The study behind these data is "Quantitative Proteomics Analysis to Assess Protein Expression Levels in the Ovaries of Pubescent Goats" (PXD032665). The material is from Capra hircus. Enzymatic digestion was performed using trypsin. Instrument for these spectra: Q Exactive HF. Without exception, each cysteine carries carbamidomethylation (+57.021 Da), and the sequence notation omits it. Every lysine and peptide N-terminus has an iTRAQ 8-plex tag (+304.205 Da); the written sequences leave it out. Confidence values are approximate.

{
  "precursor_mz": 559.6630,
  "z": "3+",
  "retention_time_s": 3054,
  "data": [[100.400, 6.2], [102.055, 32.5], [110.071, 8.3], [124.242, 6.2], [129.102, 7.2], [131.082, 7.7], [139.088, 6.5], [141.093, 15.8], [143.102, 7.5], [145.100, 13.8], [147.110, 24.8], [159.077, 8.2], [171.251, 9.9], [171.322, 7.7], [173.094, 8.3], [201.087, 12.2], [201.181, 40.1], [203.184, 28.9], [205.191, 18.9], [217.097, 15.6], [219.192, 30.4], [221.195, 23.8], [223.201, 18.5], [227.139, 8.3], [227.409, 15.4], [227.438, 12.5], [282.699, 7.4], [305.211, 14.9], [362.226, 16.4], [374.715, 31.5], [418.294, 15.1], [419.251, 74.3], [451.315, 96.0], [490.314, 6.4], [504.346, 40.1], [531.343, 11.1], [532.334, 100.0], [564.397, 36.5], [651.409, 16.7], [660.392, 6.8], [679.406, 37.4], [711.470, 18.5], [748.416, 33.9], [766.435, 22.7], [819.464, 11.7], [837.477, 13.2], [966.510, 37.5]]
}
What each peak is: 102.06 (imm(E)) | 201.09 (internal-AE) | 282.70 (y2++) | 305.21 (whole tag) | 362.23 (b1+) | 419.25 (b2+) | 451.32 (y1+) | 504.35 (a3+) | 532.33 (b3+) | 564.40 (y2+) | 651.41 (a4+) | 679.41 (b4+) | 711.47 (y3+) | 748.42 (b5-H2O+) | 766.44 (b5+) | 819.46 (b6-H2O+) | 837.48 (b6+) | 966.51 (b7+)
Sequence: GGIFSAEFLK (near certain)
Molecular formula: C65[13C]14H125N17[15N]2O20
Calculated mass: 1675.9759 Da
Mass error: -5.2 ppm
Share of listed intensity explained: 60%
Cleavages seen: 9 of 9
Neutral mass: 1675.967 Da
Order not shown by the fragments: none